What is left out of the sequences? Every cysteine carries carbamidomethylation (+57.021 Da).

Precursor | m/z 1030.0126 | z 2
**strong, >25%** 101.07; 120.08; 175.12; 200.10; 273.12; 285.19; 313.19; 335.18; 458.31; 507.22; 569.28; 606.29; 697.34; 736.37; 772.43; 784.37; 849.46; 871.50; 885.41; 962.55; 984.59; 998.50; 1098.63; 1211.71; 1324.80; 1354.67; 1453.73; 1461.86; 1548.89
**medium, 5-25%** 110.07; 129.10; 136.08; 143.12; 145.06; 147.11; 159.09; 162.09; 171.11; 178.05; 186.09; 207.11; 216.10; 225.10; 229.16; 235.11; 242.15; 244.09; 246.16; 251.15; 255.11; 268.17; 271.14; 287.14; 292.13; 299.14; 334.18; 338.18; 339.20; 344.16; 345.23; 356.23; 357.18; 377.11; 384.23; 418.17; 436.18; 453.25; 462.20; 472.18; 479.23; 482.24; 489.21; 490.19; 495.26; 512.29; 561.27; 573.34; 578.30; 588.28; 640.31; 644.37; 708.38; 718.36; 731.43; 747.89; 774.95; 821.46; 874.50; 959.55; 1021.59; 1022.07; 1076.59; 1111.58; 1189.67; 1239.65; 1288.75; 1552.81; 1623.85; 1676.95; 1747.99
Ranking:
  SGQYAVVDQLLTSGASFGMK | 99%
Chemical formula: C90H143N23O30S; Precursor error: +0.7 ppm; Neutral mass: 2058.011 Da; Residues whose order the peaks leave open: S1-G2, G18-M19
Labelled peaks: 273.12 -> b3; 101.07 -> Q immonium; 507.22 -> b5; 885.41 -> y9; 998.50 -> y10; 784.37 -> y8; 697.34 -> y7; 569.28 -> y5; 606.29 -> b6; 1453.73 -> y14; 1354.67 -> y13; 335.18 -> y3; 120.08 -> F immonium; 1111.58 -> y11; 436.18 -> b4; 482.24 -> y4; 490.19 -> b5-NH3; 145.06 -> b2; 718.36 -> y14-H2O++; 489.21 -> b5-H2O; 334.18 -> internal YAV; 129.10 -> y1-H2O; 136.08 -> Y immonium; 1552.81 -> y15; 640.31 -> y6; 357.18 -> internal DQL; 147.11 -> y1; 588.28 -> b6-H2O; 1239.65 -> y12; 292.13 -> internal SFG; 578.30 -> a6; 255.11 -> b3-H2O; 216.10 -> internal SGA; 418.17 -> b4-H2O; 479.23 -> a5; 1623.85 -> y16

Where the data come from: Sample origin: Macrostomum lignano. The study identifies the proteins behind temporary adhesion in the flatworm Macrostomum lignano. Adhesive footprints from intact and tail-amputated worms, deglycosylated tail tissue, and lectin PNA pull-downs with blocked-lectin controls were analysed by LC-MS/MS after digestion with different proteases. Experimental condition: strain: DV1; material: tail tissue; extract: deglycosylated. Digestion protease: trypsin. Spectra were recorded on Q Exactive using HCD fragmentation.